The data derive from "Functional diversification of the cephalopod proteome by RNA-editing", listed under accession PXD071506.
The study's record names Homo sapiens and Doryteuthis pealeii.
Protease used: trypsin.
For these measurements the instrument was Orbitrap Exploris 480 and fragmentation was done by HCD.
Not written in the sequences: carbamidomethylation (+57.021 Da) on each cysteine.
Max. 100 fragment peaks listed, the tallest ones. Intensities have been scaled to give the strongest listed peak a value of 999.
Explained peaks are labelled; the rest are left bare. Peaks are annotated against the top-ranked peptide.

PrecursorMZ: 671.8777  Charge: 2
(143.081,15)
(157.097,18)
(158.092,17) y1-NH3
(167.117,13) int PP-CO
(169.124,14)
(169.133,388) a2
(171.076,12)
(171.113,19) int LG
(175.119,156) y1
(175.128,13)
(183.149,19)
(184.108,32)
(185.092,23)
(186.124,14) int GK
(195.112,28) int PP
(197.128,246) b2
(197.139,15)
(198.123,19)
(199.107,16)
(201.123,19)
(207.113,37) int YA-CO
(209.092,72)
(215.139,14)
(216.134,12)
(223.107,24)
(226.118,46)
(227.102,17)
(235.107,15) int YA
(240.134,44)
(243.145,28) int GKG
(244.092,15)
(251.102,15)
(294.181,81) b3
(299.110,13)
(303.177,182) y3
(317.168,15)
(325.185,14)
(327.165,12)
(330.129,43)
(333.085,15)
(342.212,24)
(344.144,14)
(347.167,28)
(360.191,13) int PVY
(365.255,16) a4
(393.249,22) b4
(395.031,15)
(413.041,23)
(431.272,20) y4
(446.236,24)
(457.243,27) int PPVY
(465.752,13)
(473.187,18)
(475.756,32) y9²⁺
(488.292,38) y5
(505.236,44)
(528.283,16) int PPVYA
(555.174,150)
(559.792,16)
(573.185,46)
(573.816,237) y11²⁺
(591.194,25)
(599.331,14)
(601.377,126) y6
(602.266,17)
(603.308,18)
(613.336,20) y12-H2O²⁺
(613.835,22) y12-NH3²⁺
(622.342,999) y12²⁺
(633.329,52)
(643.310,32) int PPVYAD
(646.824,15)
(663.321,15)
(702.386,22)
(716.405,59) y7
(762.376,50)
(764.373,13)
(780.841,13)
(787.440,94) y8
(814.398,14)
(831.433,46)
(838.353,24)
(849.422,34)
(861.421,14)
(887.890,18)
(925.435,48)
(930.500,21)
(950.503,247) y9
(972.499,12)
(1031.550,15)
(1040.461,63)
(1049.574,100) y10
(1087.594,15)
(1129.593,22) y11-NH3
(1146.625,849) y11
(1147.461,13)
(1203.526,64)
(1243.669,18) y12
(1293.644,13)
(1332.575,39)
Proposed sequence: VPPVYADLGKGAR - 0.99
Modifications: none
Molecular formula: C61H99N17O17
Theoretical neutral mass: 1341.7405 Da
Mass error: +0.3 ppm
Backbone bonds with an ion: 11 of 12
Order taken from the database: G11-A12